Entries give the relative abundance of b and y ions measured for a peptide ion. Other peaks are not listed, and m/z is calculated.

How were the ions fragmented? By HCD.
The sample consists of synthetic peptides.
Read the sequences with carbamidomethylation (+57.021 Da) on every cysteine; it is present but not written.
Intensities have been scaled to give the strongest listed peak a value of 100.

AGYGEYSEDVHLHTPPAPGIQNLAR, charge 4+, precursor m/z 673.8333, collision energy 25
129.066:4 "b2+"
175.119:4 "y1+"
246.156:7 "y2+"
292.129:6 "b3+"
301.174:7 "y5++"
349.151:3 "b4+"
357.716:2 "y6++"
359.240:6 "y3+"
434.754:100 "y8++"
473.283:25 "y4+"
478.193:7 "b5+"
567.325:29 "y11++"
601.342:44 "y5+"
608.944:7 "b17+++"
617.849:2 "y12++"
641.257:2 "b6+"
660.302:8 "b19+++"
661.288:4 "b12++"
684.692:3 "y19+++"
714.426:6 "y6+"
739.047:8 "y20+++"
771.447:15 "y7+"
780.342:5 "b14++"
782.061:3 "y21+++"
801.068:22 "y22+++"
811.450:2 "y15++"
828.868:3 "b15++"
855.422:6 "y23+++"
868.500:25 "y8+"
874.430:7 "y24+++"
877.394:5 "b16++"
912.913:63 "b17++"
989.950:47 "b19++"
1026.535:4 "y19++"
1046.492:16 "b20++"
1559.676:5 "b14+"

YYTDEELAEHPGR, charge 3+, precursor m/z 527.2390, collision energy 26
175.119:2 "y1+"
232.140:2 "y2+"
233.630:3 "y4++"
298.151:2 "y5++"
327.134:28 "b2+"
329.193:34 "y3+"
333.670:4 "y6++"
390.212:5 "y7++"
428.182:3 "b3+"
454.733:5 "y8++"
466.252:14 "y4+"
519.254:14 "y9++"
576.768:18 "y10++"
595.295:8 "y5+"
627.291:100 "y11++"
666.332:12 "y6+"
708.823:18 "y12++"
779.416:5 "y7+"
908.458:2 "y8+"
1037.501:1 "y9+"

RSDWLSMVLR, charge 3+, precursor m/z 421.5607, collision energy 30
175.119:25 "y1+"
273.127:6 "b4++"
288.203:15 "y2+"
359.167:64 "b3+"
373.185:2 "b6++"
387.271:43 "y3+"
518.312:31 "y4+"
545.247:79 "b4+"
605.344:100 "y5+"
658.331:20 "b5+"
718.428:2 "y6+"
745.363:8 "b6+"

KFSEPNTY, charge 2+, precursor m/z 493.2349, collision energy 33
182.081:100 "y1+"
276.171:18 "b2+"
283.129:42 "y2+"
363.203:11 "b3+"
397.172:2 "y3+"
402.698:7 "b7++"
492.245:66 "b4+"
494.225:13 "y4+"
589.298:12 "b5+"
703.341:51 "b6+"
804.389:15 "b7+"

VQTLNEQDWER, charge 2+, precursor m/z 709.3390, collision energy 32
175.119:17 "y1+"
228.134:52 "b2+"
304.162:7 "y2+"
329.182:23 "b3+"
490.241:31 "y3+"
605.268:14 "y4+"
733.326:24 "y5+"
862.369:23 "y6+"
976.412:60 "y7+"
1089.496:34 "y8+"
1190.544:100 "y9+"
1318.602:1 "y10+"

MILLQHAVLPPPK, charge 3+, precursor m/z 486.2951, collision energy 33
147.113:6 "y1+"
171.113:1 "y3++"
219.639:2 "y4++"
244.166:27 "y2+"
245.132:30 "b2+"
341.218:47 "y3+"
358.216:5 "b3+"
404.231:2 "b7++"
429.763:28 "y8++"
438.271:100 "y4+"
453.765:2 "b8++"
493.793:6 "y9++"
550.335:19 "y10++"
551.355:13 "y5+"
606.877:45 "y11++"
650.424:8 "y6+"
663.419:18 "y12++"
721.461:16 "y7+"
807.455:2 "b7+"
858.520:18 "y8+"
906.523:3 "b8+"
986.578:6 "y9+"
1099.662:2 "y10+"

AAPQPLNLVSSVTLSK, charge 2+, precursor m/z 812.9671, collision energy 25
234.145:1 "y2+"
368.193:4 "b4+"
448.277:1 "y4+"
629.374:10 "y12++"
692.373:2 "b7+"
693.404:1 "y13++"
721.409:3 "y7+"
741.930:100 "y14++"
777.448:3 "y15++"
820.477:4 "y8+"
933.562:2 "y9+"
1047.604:3 "y10+"
1257.741:37 "y12+"
1385.800:1 "y13+"

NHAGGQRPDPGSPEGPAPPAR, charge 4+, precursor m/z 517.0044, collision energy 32
175.119:5 "y1+"
220.634:27 "y4++"
252.109:29 "b2+"
304.679:15 "y6++"
323.146:10 "b3+"
333.190:4 "y7++"
343.209:17 "y3+"
440.262:100 "y4+"
446.238:4 "y9++"
467.218:13 "b9++"
511.299:24 "y5+"
544.255:9 "b11++"
565.248:5 "b6+"
587.771:57 "b12++"
608.352:22 "y6+"
636.297:1 "b13++"
665.373:23 "y7+"
700.819:7 "b14++"
729.329:32 "b15++"
794.416:6 "y8+"
933.429:12 "b9+"
1174.535:4 "b12+"

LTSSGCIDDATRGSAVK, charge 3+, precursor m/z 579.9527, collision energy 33
147.113:22 "y1+"
215.139:36 "b2+"
246.181:10 "y2+"
317.218:4 "y3+"
395.233:4 "y8++"
452.746:5 "y9++"
461.272:4 "y5+"
510.259:9 "y10++"
566.801:15 "y11++"
617.373:2 "y6+"
646.817:18 "y12++"
675.328:46 "y13++"
718.421:5 "y7+"
718.844:38 "y14++"
719.339:24 "b7+"
762.360:100 "y15++"
789.458:13 "y8+"
812.883:38 "y16++"
904.485:16 "y9+"
1019.512:32 "y10+"
1132.596:13 "y11+"
1292.626:1 "y12+"
1349.648:5 "y13+"

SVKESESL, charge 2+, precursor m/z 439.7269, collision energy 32
132.102:100 "y1+"
187.108:23 "b2+"
219.134:73 "y2+"
315.203:7 "b3+"
330.664:2 "b6++"
374.180:2 "b7++"
435.209:2 "y4+"
444.245:21 "b4+"
531.277:16 "b5+"
564.251:2 "y5+"
660.320:20 "b6+"
692.346:65 "y6+"
747.352:14 "b7+"
791.415:2 "y7+"

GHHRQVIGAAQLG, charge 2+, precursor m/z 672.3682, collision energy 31
189.123:8 "y2+"
195.088:19 "b2+"
317.182:6 "y3+"
332.147:2 "b3+"
358.191:8 "b6++"
388.219:1 "y4+"
414.733:11 "b7++"
443.244:14 "b8++"
478.762:45 "b9++"
488.248:4 "b4+"
514.281:58 "b10++"
516.278:2 "y6+"
575.328:3 "y11++"
578.310:100 "b11++"
616.306:4 "b5+"
629.362:3 "y7+"
634.852:21 "b12++"
643.857:1 "y12++"
715.375:13 "b6+"
828.459:23 "b7+"
885.480:5 "b8+"
956.517:13 "b9+"
1012.590:4 "y10+"
1027.554:29 "b10+"
1149.649:9 "y11+"
1155.613:14 "b11+"

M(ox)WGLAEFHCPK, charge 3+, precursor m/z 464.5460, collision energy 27
147.113:7 "y1+"
244.166:10 "y2+"
271.131:16 "y4++"
334.122:7 "b2+"
344.665:25 "y5++"
391.143:4 "b3+"
404.196:25 "y3+"
409.187:4 "y6++"
444.705:36 "y7++"
501.247:16 "y8++"
504.228:3 "b4+"
529.758:100 "y9++"
541.255:25 "y4+"
575.265:3 "b5+"
622.798:18 "y10++"
688.324:19 "y5+"
817.366:13 "y6+"
888.403:16 "y7+"
1058.509:3 "y9+"

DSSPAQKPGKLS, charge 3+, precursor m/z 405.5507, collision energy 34
106.050:21 "y1+"
203.066:26 "b2+"
219.134:15 "y2+"
251.155:15 "y5++"
315.203:4 "y6++"
347.229:4 "y3+"
379.232:4 "y7++"
404.250:8 "y4+"
406.201:12 "b8++"
414.751:23 "y8++"
463.277:100 "y9++"
501.303:75 "y5+"
506.793:22 "y10++"
550.309:3 "y11++"
629.398:25 "y6+"
757.457:10 "y7+"
828.494:20 "y8+"
925.547:2 "y9+"